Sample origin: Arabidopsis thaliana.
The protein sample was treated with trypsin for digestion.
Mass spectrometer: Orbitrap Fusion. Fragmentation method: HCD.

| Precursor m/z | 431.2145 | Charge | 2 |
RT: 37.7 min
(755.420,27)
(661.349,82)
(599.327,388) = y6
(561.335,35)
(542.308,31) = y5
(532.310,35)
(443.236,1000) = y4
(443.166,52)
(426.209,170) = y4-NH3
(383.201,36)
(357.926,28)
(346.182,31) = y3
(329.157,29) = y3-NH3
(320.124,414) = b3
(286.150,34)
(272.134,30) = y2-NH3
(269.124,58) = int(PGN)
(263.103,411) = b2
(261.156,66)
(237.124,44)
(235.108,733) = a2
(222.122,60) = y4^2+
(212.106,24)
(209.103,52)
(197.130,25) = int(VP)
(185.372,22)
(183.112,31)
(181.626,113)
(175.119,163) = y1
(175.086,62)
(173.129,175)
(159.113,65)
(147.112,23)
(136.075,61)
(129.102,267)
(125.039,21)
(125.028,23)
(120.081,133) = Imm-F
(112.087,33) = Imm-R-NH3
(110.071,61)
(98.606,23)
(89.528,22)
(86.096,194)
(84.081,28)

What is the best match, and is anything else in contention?
DFGVPGNR
Certainty: near certain
Lower-ranked matches: -

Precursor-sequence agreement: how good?
Calc. m/z 431.2143, error +0.4 ppm.

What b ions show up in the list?
b2 and b3.

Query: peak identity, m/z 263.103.
The annotation at m/z 263.103 is b2, which stands for the first 2 residues (DF), charge 1+.